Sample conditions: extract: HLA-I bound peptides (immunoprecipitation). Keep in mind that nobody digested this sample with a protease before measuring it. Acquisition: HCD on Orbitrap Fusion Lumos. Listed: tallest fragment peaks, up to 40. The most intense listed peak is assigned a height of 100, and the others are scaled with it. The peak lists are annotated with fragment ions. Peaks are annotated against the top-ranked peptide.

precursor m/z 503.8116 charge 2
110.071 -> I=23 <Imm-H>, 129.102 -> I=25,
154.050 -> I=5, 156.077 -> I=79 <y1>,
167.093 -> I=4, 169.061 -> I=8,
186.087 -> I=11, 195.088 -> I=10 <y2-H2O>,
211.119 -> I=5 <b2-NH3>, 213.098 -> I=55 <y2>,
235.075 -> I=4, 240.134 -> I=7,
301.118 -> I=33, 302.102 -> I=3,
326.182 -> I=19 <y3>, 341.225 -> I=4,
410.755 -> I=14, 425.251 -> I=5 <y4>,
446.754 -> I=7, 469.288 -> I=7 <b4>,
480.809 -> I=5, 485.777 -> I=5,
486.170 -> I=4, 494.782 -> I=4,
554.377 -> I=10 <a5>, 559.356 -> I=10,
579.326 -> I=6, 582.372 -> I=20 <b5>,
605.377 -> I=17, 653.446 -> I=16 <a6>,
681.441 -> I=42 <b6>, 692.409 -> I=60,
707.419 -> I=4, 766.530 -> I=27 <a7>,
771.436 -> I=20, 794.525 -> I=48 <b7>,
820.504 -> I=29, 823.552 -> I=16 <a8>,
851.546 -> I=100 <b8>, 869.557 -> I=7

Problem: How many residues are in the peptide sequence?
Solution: It contains 9 residues.

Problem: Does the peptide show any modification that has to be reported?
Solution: Negative.

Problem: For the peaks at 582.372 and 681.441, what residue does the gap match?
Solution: Observed 99.069, residue mass 99.068, matched to valine (V).

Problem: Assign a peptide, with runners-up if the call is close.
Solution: ARLQIVLGH (99%)

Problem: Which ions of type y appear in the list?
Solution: y1, y2, y3 and y4.

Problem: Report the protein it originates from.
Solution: Phytanoyl-CoA dioxygenase, peroxisomal (PHYH, O14832), residues 8 to 16.

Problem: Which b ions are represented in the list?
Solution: b4, b5, b6, b7 and b8.